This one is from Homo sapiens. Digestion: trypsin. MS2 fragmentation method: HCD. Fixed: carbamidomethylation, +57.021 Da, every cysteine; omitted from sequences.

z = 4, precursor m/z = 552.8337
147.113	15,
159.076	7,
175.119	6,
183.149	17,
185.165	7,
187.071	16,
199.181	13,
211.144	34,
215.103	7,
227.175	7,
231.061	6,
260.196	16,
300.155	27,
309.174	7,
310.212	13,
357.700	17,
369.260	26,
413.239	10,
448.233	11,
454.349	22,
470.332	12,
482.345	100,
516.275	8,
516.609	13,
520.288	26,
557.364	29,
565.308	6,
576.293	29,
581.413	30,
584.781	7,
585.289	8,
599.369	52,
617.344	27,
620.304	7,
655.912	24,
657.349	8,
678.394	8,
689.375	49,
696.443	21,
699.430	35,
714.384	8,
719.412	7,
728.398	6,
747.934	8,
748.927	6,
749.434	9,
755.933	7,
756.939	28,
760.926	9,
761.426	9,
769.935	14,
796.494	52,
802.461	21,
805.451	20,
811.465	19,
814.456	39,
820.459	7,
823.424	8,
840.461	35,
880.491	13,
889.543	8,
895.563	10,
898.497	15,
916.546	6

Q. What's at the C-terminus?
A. Lysine, i.e. K.

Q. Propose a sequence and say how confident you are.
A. RIVLVDDSIVRGNTISPIIK (confidence 99%)

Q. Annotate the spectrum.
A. b4 (482.345), y11 2+ (599.369), y15 2+ (814.456), y13 2+ (699.430), internal PI (211.144), b5 (581.413), y5 (557.364), y14 2+ (756.939), b3 (369.260), y12 2+ (655.912), a4 (454.349), b6 (696.443), y15-H2O 2+ (805.451), b7 (811.465), internal PI-CO (183.149), y2 (260.196), b8 (898.497), y1 (147.113), b14 2+ (769.935), b8-H2O (880.491), internal II-CO (199.181), y4 (470.332), b14-NH3 2+ (761.426), b14-H2O 2+ (760.926), y14-H2O 2+ (747.934), b13 2+ (719.412), internal II (227.175), internal VD (215.103), internal DD (231.061)

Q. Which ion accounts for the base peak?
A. The m/z 482.345 peak is b4, meaning the first 4 residues (RIVL), charge 1+.

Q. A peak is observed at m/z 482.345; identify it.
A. mz=482.345; ion=b4; description=the first 4 residues (RIVL), charge 1+

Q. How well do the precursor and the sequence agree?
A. The calculated m/z comes out at 552.8323, for an error of +2.5 ppm.

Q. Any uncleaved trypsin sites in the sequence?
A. Cleavage was missed after R1 and R11, for a total of 2.